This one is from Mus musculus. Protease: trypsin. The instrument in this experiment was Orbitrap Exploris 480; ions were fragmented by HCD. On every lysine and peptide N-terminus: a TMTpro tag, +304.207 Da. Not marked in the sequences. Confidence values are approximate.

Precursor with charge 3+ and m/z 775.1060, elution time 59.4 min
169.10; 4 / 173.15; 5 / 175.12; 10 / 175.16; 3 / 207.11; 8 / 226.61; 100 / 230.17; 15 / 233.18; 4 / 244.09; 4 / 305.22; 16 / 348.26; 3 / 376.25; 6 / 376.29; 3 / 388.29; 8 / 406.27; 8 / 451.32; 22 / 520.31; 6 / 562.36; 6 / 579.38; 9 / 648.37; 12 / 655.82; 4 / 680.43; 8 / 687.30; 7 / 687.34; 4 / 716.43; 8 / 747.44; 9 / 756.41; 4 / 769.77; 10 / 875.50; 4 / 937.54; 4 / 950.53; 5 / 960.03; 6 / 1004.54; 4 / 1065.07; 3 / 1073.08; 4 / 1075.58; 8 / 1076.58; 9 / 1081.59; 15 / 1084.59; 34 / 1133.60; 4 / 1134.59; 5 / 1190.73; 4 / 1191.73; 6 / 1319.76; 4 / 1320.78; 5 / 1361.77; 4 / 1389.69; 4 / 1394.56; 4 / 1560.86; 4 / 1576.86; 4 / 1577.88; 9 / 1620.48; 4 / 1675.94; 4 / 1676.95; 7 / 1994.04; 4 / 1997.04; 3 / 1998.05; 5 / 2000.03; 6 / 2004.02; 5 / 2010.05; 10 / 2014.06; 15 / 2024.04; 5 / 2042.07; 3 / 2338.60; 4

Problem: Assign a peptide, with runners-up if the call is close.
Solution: {"TNQVQEENEVLRQK": "99%"}

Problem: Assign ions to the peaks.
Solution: 305.22 cleaved tag | 406.27 b1 | 451.32 y1 | 520.31 b2 | 562.36 y2-NH3 | 579.38 y2 | 648.37 b3 | 747.44 b4 | 875.50 b5 | 1004.54 b6 | 1190.73 y7 | 1319.76 y8 | 1320.78 y8 M+1 | 1576.86 y10 | 1675.94 y11 | 1676.95 y11 M+1

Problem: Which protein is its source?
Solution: WD repeat-containing protein 91 (Wdr91, Q7TMQ7), residues 185 to 198.

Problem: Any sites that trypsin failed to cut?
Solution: Cleavage was missed after R12, for a total of 1.